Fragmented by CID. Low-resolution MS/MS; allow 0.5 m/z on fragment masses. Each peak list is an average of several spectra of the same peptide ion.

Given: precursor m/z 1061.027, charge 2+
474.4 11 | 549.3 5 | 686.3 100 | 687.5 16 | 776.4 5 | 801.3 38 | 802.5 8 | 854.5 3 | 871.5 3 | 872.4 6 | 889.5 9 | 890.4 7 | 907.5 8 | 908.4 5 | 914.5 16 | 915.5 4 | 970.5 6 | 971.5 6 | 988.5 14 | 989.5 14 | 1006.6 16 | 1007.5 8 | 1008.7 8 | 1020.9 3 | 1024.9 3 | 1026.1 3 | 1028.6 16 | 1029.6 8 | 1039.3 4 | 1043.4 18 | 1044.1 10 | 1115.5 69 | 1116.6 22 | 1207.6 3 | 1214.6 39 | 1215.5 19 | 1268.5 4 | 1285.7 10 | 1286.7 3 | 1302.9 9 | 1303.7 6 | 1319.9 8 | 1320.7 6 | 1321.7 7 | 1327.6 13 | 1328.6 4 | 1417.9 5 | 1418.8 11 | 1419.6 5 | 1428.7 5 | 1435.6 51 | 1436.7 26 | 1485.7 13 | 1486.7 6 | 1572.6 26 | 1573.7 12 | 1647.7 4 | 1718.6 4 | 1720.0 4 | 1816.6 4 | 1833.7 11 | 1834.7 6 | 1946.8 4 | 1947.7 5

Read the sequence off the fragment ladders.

Precursor: m/z 1061.027; charge: 2+; neutral mass: 2120.039 Da.

y ions in order from the C-terminus, measured from water plus a proton (19.018):
y? 474.4: +455.4 = unidentified residues
y? 686.3: +211.9 = a gap that could be D + P, or L/I + V
y? 801.3: +115.0 = D
y? 914.5: +113.2 = L/I
y? 1028.6: +114.1 = N
y? 1115.5: +86.9 = S
y? 1214.6: +99.1 = V
y? 1327.6: +113.0 = L/I
y? 1428.7: +101.1 = T
y? 1485.7: +57.0 = G
y? 1572.6: +86.9 = S
Spacing between the final y ion and MH+: 548.4 = unidentified residues

For the b series, read from the N-terminus and start from a proton (1.007):
b? 549.3: +548.3 = unidentified residues
b? 907.5: +358.2 = unidentified residues
b? 1006.6: +99.1 = V
b? 1207.6: +201.0 = a gap that could be N + S
b? 1435.6: +228.0 = a gap that could be D + L/I, or E + V, or M + P, or N + N
b? 1647.7: +212.1 = a gap that could be D + P, or L/I + V
b? 1718.6: +70.9 = A
b? 1833.7: +115.1 = D
b? 1946.8: +113.1 = L/I
Whole peptide (MH+, less water) minus the last b ion: 156.2 = R

Together the steps give <548.3>SGTLVSNLD<212.1>ADLR, with each open stretch written as its mass. Read L as L or I.

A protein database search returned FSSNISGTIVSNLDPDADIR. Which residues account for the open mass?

548.3 Da is FSSNI, whose residues add up to 548.259.
212.1 Da is PD, whose residues add up to 212.080.
Peptide mass: 2120.039 Da (calculated).

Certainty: 99%
Labelled peaks:
y(6) 686.3
y(10) 1115.5
b(14) 1435.6
y(11) 1214.6
y(7) 801.3
y(15) 1572.6
b(14) M+1 1436.7
y(10) M+1 1116.6
y(11) M+1 1215.5
b(10) 1006.6
y(9) 1028.6
y(8) 914.5
b(10)-NH3 989.5
b(10)-H2O 988.5
y(14) 1485.7
y(12) 1327.6
y(15) M+1 1573.7
b(18) 1833.7
y(4) 474.4
b(14)-NH3 1418.8
b(9)-H2O 889.5
b(9) 907.5
b(10) M+1 1007.5
y(9) M+1 1029.6
b(18) M+1 1834.7
y(14) M+1 1486.7
b(8)-H2O 776.4
b(9) M+1 908.4
b(5) 549.3
b(19) M+1 1947.7
y(13) 1428.7
b(16) 1647.7
b(17) 1718.6
y(12) M+1 1328.6
b(19) 1946.8
y(8) M+1 915.5
b(12) 1207.6